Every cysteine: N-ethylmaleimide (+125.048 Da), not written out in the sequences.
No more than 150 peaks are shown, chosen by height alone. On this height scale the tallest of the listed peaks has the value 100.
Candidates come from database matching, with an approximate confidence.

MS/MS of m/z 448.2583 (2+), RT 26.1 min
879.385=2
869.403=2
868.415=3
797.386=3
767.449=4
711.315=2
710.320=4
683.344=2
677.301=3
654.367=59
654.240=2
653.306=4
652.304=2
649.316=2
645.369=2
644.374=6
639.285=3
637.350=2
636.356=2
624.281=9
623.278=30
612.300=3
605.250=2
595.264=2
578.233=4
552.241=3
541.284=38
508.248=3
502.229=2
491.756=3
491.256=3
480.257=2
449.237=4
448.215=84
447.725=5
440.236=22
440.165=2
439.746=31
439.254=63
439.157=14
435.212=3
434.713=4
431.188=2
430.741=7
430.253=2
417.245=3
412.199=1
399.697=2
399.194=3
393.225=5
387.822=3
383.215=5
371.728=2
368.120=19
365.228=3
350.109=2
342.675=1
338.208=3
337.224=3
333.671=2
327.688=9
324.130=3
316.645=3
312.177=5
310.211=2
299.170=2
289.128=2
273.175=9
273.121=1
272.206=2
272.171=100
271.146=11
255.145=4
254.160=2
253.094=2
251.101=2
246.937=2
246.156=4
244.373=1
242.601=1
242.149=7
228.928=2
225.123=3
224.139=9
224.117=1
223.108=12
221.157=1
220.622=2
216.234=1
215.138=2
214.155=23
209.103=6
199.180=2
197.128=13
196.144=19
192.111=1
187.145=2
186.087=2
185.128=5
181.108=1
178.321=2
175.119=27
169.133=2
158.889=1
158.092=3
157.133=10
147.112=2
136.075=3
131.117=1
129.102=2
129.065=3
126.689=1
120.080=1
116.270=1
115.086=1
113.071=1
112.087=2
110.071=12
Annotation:
- imm(H), 110.071
- imm(R-NH3), 112.087
- y1-NH3, 158.092
- y1, 175.119
- int HA-CO, 181.108
- int LT-CO, 187.145
- int LT-H2O, 197.128
- int HA, 209.103
- a2, 214.155
- int LT, 215.138
- y4^2+, 220.622
- b2-H2O, 224.139
- b2-NH3, 225.123
- b2, 242.149
- y2, 246.156
- y5^2+, 271.146
- y6^2+, 327.688
- b3-H2O, 337.224
- b3-NH3, 338.208
- y3, 383.215
- p-H2O^2+, 439.254
- p-NH3^2+, 439.746
- y4, 440.236
- y5, 541.284
- y6-H2O, 636.356
- y6, 654.367
- y7, 767.449
Rank 1: QILTGHAR, very high
Elemental formula: C38H66N14O11
Calculated monoisotopic mass: 894.5035 Da
Precursor error: -1.7 ppm
Intensity explained: 42%
Backbone bonds with an ion: 7 of 7
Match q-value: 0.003

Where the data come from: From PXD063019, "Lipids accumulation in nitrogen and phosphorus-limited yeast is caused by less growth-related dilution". Organisms in this study: Yarrowia lipolytica and Rhodotorula toruloides. Cryomilled cells lysed in SDS, reduced, NEM-alkylated, methanol-chloroform precipitated, UPS2 spiked, LysC/trypsin digested, medium-pH reverse-phase fractionated into 24 fractions; label-free DDA on nLC-1200 with Orbitrap Fusion Lumos, 90-min gradient. Experimental condition: strain: IFO0880; material: cells; method: label-free data-dependent acquisition, Orbitrap Fusion Lumos. The protease here was trypsin. Which fragmentation method? HCD.